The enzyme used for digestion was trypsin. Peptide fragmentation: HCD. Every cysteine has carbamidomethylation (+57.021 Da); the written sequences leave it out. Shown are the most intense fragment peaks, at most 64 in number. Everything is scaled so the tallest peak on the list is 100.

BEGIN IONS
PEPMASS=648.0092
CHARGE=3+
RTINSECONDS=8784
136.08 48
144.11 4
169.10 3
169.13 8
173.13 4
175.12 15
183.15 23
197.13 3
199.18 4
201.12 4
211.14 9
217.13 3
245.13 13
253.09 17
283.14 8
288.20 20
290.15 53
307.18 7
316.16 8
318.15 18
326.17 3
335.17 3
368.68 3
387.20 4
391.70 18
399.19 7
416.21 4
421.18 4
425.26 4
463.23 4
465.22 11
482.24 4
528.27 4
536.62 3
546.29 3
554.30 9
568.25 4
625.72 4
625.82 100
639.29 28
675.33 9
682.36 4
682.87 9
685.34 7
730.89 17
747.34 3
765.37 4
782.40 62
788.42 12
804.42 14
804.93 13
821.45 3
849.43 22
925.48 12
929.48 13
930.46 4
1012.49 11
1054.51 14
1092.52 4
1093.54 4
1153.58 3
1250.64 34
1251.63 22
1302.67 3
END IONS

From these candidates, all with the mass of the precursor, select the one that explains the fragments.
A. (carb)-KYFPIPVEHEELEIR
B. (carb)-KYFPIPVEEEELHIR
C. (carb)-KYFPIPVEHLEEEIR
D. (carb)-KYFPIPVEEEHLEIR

The answer is C. Matches (b and y ions) = 15 for A, 15 for B, 17 for C and 14 for D.

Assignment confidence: 0.99
Fragment ions: 136.08 (Imm-Y); 144.11 (a1); 169.13 (PV-CO internal); 175.12 (y1); 183.15 (PI-CO internal); 197.13 (PV internal); 211.14 (PI internal); 217.13 (FP-CO internal); 245.13 (FP internal); 288.20 (y2); 290.15 (b4^2); 307.18 (a2); 318.15 (b2-NH3); 326.17 (PVE internal); 335.17 (b2); 463.23 (y7^2); 465.22 (b3-NH3); 482.24 (b3); 536.62 (y13^3); 546.29 (y4); 625.82 (y10^2); 675.33 (y5); 682.36 (y11^2); 730.89 (y12^2); 788.42 (y6); 804.42 (y13^2); 925.48 (y7); 1054.51 (y8); 1153.58 (y9); 1250.64 (y10)